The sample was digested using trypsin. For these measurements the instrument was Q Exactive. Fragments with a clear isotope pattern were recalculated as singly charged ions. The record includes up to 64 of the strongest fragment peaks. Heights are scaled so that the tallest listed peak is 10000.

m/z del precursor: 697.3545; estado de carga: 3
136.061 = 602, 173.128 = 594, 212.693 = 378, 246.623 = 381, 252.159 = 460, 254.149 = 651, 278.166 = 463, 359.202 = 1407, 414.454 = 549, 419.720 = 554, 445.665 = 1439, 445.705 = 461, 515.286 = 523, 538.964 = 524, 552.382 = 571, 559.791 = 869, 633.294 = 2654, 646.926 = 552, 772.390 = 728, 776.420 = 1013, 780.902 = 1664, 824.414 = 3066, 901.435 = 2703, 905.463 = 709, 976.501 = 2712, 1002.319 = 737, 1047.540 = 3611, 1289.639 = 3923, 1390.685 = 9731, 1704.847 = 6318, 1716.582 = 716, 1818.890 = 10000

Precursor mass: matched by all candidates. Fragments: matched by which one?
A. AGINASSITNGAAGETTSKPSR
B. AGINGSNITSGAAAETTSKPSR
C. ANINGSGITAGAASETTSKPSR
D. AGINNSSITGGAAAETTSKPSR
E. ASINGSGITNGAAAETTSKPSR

Option E, ASINGSGITNGAAAETTSKPSR. Match counts for b and y ions: 3 for A, 6 for B, 3 for C, 6 for D and 12 for E.

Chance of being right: 0.99
Ions assigned: b3-H2O+ at 254.149, y3+ at 359.202, y11++ at 559.791, y16-NH3++ at 772.390, y7+ at 776.420, y16++ at 780.902, y17++ at 824.414, y19-NH3++ at 901.435, y8+ at 905.463, y9+ at 976.501, y10+ at 1047.540, y13+ at 1289.639, y14+ at 1390.685, y18+ at 1704.847, y19+ at 1818.890